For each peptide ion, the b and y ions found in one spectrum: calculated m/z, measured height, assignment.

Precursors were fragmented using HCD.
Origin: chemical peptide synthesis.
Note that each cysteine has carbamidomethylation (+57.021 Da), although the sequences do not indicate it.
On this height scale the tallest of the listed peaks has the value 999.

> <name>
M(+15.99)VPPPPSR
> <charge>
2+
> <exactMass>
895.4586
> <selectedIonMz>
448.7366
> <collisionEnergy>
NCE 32
ProductMz,I(rel),ion
175.119,20,y1
228.632,90,y4^2+
247.111,100,b2
277.158,330,y5^2+
325.685,679,y6^2+
344.164,20,b3
359.204,30,y3
456.257,260,y4
553.309,260,y5
650.362,999,y6
$$$$

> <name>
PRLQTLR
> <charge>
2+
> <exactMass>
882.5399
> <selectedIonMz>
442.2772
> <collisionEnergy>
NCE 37
ProductMz,I(rel),ion
175.119,999,y1
248.156,100,b4^2+
254.161,300,b2
288.203,80,y2
298.679,70,b5^2+
355.221,10,b6^2+
367.245,60,b3
389.251,130,y3
393.751,150,y6^2+
495.304,200,b4
517.309,260,y4
596.352,410,b5
630.393,809,y5
709.436,180,b6
$$$$

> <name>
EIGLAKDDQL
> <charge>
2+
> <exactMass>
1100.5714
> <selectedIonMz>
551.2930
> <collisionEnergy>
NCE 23
ProductMz,I(rel),ion
132.102,250,y1
243.134,370,b2
260.160,30,y2
300.155,110,b3
401.719,40,y7^2+
413.239,50,b4
421.716,80,b8^2+
484.277,30,b5
486.772,30,y9^2+
618.309,160,y5
689.346,480,y6
802.430,70,y7
842.425,180,b8
859.452,999,y8
970.484,120,b9
$$$$

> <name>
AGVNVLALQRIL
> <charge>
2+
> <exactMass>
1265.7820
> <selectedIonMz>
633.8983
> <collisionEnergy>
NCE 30
ProductMz,I(rel),ion
228.134,130,b3
245.186,20,y2
342.177,290,b4
401.287,130,y3
413.779,10,y7^2+
441.246,250,b5
511.809,80,b10^2+
529.346,220,y4
554.330,100,b6
625.367,70,b7
642.430,370,y5
713.467,719,y6
738.451,30,b8
826.551,999,y7
925.619,180,y8
1022.611,40,b10
1039.662,190,y9
$$$$

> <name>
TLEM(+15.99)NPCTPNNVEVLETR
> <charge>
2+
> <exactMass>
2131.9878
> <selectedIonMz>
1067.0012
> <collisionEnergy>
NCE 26
ProductMz,I(rel),ion
175.119,82,y1
215.139,110,b2
276.167,219,y2
344.182,123,b3
405.209,274,y3
491.217,164,b4
518.293,370,y4
605.260,260,b5
617.362,178,y5
702.313,96,b6
746.404,246,y6
764.875,178,y13^2+
821.896,82,y14^2+
845.473,55,y7
959.516,82,y8
963.391,123,b8
1170.611,999,y10
1271.659,205,y11
1431.690,55,y12
1528.742,465,y13
1642.785,82,y14
$$$$

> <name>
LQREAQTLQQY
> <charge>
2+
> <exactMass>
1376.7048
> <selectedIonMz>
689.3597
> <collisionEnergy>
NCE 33
ProductMz,I(rel),ion
182.081,350,y1
242.150,160,b2
310.140,250,y2
363.698,50,b6^2+
398.251,110,b3
414.222,180,b7^2+
438.198,70,y3
470.764,90,b8^2+
527.294,90,b4
534.793,80,b9^2+
598.331,160,b5
598.823,80,b10^2+
726.389,519,b6
827.437,759,b7
940.521,999,b8
1068.580,889,b9
1136.569,50,y9
1196.638,40,b10
$$$$

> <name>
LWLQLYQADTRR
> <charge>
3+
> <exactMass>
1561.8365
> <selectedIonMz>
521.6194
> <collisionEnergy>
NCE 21
ProductMz,I(rel),ion
300.171,210,b2
413.255,30,b3
455.230,40,y7^2+
511.773,60,y8^2+
575.802,200,y9^2+
632.344,999,y10^2+
725.383,180,y11^2+
$$$$

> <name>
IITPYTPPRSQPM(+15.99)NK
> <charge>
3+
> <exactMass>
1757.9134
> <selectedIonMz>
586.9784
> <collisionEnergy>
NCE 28
ProductMz,I(rel),ion
147.113,30,y1
227.175,480,b2
261.156,20,y2
328.223,170,b3
505.244,60,y4
535.774,230,y9^2+
586.298,220,y10^2+
667.830,170,y11^2+
716.356,999,y12^2+
766.880,949,y13^2+
823.422,50,y14^2+
973.488,10,y8
1070.541,130,y9
1171.589,30,y10
1334.652,10,y11
$$$$

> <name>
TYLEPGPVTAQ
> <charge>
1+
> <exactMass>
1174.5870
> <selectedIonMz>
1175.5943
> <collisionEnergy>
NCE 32
ProductMz,I(rel),ion
147.076,50,y1
265.118,90,b2
319.161,50,y3
378.202,50,b3
507.245,20,b4
515.282,190,y5
572.304,50,y6
661.319,10,b6
669.357,999,y7
798.399,30,y8
857.440,20,b8
1029.525,10,b10
$$$$